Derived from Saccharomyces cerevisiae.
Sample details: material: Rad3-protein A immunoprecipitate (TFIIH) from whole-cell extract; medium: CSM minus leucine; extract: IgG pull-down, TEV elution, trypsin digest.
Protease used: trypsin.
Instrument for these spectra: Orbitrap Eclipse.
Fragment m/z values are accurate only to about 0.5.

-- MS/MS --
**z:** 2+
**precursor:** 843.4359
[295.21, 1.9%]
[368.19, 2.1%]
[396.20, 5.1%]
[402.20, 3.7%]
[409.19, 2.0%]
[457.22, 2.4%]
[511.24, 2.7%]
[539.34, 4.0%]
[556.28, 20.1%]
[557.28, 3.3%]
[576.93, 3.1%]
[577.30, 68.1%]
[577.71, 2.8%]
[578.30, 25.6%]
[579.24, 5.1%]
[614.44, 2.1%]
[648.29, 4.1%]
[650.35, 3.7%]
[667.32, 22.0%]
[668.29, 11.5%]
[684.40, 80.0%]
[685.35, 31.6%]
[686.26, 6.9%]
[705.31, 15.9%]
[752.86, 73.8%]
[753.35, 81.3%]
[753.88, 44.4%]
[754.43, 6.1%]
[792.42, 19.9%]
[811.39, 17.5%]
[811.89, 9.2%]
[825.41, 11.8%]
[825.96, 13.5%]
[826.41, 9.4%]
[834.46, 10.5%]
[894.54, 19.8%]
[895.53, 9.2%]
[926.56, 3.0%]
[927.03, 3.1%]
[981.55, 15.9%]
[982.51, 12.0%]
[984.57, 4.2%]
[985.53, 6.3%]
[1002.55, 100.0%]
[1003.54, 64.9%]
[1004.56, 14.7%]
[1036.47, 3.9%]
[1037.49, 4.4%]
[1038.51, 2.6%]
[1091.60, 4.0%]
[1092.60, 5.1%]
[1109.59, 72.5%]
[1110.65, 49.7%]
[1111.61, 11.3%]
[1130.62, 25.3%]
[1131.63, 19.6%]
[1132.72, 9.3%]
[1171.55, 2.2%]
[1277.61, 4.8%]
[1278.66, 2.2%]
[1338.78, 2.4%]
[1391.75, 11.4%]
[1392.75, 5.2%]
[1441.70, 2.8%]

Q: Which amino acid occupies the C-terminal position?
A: It is tyrosine (Y).

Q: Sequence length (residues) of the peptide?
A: A total of 16 residues.

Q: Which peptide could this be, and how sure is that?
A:
* WGVNVQPLSGAPANLY 0.99

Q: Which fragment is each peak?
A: y2 (295.21), y3 (409.19), b4 (457.22), b5-NH3 (539.34), b5 (556.28), b5 isotope (557.28), y5 (577.30), y6 (648.29), b6-NH3 (667.32), b6-NH3 isotope (668.29), b6 (684.40), b6 isotope (685.35), y7 (705.31), a7 (753.35), y8 (792.42), precursor-H2O++ (834.46), b8 (894.54), b8 isotope (895.53), b9 (981.55), b9 isotope (982.51), y10-H2O (984.57), y10-NH3 (985.53), y10 (1002.55), y10 isotope (1003.54), b11-H2O (1091.60), b11-NH3 (1092.60), b11 (1109.59), b11 isotope (1110.65), y11 (1130.62), y11 isotope (1131.63), b13 (1277.61), b13 isotope (1278.66), b14 (1391.75), b14 isotope (1392.75)